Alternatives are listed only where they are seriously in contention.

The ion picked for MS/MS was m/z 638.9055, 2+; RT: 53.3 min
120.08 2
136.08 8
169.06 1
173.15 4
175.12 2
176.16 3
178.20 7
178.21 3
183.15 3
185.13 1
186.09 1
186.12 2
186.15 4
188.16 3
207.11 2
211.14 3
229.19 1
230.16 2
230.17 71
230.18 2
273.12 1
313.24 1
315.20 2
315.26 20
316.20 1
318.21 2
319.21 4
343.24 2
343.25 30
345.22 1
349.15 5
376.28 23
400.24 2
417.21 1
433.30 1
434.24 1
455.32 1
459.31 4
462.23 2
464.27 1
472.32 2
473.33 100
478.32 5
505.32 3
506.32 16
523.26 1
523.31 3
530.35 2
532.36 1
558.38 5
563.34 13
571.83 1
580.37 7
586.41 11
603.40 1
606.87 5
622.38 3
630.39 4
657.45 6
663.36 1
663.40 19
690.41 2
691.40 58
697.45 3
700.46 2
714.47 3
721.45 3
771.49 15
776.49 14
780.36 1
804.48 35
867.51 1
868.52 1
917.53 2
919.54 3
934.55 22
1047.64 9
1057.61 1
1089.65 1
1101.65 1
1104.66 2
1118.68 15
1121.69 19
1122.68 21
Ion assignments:
ion	m/z
y1 +K(tmt)	376.28
y2 +P	473.33
y3 +L	586.41
y4 +Q	714.47
y5 +G	771.49
y6 +Y	934.55
b1 +(tmt)-L	343.25
b2 +Y	506.32
b3 +G	563.34
b4 +Q	691.40
b5 +L	804.48
y2-H2O	455.32
y4-NH3	697.45
y6-NH3	917.53
a1	315.26
a2	478.32
a4	663.40
a5	776.49
precursor-NH3++	630.39
LP-CO internal	183.15
GQ internal	186.09
LP internal	211.14
YGQ internal	349.15
YGQL internal	462.23
imm(Y)	136.08
tag ion	230.17
Shortlist:
1) (tmt)-LYGQLPK(tmt) (confident)
Chemical formula: C55[13C]8H103N11[15N]2O14
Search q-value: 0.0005
Neutral mass: 1275.796 Da
Specificity: one end was not made by the enzyme

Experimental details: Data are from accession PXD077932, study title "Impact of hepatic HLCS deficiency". Source organism: Mus musculus. Conditions of this sample: run type: fraction series; material: liver; genotype: Hlcs floxed; time: 24 h fasted; tmt mix: eGFP-injected control and iCre-injected Hlcs liver knockout; fraction: 4. Protease used: trypsin. The measurements used Orbitrap Fusion Lumos as the mass spectrometer and HCD for fragmentation.